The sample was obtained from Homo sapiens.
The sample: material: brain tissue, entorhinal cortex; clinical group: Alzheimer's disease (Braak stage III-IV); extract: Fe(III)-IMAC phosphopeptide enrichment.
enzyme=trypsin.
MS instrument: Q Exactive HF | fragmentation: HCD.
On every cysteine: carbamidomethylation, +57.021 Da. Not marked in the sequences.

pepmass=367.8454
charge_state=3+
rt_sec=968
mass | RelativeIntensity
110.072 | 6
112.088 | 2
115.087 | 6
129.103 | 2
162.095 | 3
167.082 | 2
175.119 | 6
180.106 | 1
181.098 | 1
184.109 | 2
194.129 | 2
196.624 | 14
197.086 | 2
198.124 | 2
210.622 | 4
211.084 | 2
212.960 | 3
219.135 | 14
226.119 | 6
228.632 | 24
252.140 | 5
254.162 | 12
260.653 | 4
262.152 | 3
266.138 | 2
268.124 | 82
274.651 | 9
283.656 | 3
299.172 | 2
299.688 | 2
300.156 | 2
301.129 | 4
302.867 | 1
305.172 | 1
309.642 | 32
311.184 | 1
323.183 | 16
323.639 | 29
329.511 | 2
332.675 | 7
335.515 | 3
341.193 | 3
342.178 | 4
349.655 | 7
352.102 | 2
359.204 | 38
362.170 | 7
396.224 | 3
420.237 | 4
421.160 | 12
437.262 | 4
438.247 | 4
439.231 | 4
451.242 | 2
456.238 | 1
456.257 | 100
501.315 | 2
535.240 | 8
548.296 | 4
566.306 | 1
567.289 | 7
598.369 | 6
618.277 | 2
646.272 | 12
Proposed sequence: PRS[Phospho]PQPPSR
Estimated confidence: strong
Chemical formula: C43H73N16O16P
Matched intensity: 59%
Measured neutral mass: 1100.514 Da
Interpreted peaks: y1 175.12, y2 262.15, y3 359.20, y3(2+) 180.11, y4 456.26, y4(2+) 228.63, b2 254.16, b3 421.16, b3(2+) 211.08, b5 646.27, b5(2+) 323.64, y3-18 341.19, y3-17 342.18, y4-18 438.25, y4-17 439.23, y5-18 566.31, y5-17 567.29, y5-18(2+) 283.66, y6-17(2+) 332.68, b3-98 323.18, b3-98(2+) 162.10, b4-98 420.24, b4-98(2+) 210.62, b5-98 548.30, b5-98(2+) 274.65, a5 618.28, precursor-17(3+) 362.17, internal-PQ-28 198.12, internal-PQ 226.12, R-17 immonium 112.09